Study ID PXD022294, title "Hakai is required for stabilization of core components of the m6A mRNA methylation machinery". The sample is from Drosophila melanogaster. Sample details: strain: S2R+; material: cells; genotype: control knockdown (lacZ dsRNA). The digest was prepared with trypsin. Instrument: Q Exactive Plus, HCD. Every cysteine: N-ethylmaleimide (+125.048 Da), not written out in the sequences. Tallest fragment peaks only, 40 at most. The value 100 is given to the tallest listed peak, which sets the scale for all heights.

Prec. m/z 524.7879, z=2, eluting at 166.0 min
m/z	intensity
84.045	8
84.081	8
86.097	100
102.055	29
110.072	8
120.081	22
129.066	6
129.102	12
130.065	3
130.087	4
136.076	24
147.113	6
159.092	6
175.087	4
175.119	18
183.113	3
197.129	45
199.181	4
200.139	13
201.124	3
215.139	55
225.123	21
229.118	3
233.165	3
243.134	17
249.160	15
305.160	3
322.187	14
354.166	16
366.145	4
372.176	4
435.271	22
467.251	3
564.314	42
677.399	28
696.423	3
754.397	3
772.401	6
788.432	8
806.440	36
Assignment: EIEIELFR, 99%
Mods: none
Formula: C48H77N11O15
Monoisotopic mass: 1047.5601 Da
Intensity explained: 70%
Bonds covered: 6 of 7
Source protein: ATP-binding cassette sub-family B member 6 (Hmt-1, Q9VF20)
Protein positions: 329-336
Order taken from the database: E1-I2
Labelled peaks:
84.045 → immonium E-H2O
86.097 → immonium L/I
102.055 → a1
120.081 → immonium F
175.119 → y1
215.139 → a2
225.123 → b2-H2O
243.134 → b2
305.160 → y2-NH3
322.187 → y2
354.166 → b3-H2O
372.176 → b3
435.271 → y3
467.251 → b4-H2O
564.314 → y4
677.399 → y5
788.432 → y6-H2O
806.440 → y6